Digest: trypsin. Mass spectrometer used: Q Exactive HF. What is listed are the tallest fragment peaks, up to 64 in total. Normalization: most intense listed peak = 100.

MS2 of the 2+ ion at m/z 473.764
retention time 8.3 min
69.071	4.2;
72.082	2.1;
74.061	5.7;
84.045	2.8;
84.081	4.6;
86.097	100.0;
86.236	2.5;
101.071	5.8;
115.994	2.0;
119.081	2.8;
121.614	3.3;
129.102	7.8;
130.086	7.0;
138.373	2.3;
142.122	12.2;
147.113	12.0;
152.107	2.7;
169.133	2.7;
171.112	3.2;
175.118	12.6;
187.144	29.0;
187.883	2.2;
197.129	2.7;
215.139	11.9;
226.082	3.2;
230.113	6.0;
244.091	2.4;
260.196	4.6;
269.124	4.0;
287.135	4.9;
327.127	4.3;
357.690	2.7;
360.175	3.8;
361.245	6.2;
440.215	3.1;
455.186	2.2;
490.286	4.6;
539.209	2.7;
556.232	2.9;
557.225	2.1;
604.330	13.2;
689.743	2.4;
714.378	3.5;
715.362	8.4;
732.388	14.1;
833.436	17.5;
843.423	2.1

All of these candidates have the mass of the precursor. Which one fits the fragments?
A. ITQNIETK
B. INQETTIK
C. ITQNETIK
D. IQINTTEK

C - ITQNETIK.

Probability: 0.99
Ion assignments:
mz,ion
74.061,imm(T)
84.045,imm(E-H2O)
84.081,imm(K-NH3)
86.097,imm(L/I)
101.071,imm(Q)
129.102,y1-H2O
130.086,y1-NH3
147.113,y1
187.144,a2
197.129,b2-H2O
215.139,b2
226.082,internal NE-H2O
230.113,internal TQ
244.091,internal NE
260.196,y2
357.690,y6-H2O²⁺
361.245,y3
440.215,b4-NH3
490.286,y4
604.330,y5
714.378,y6-H2O
715.362,y6-NH3
732.388,y6
833.436,y7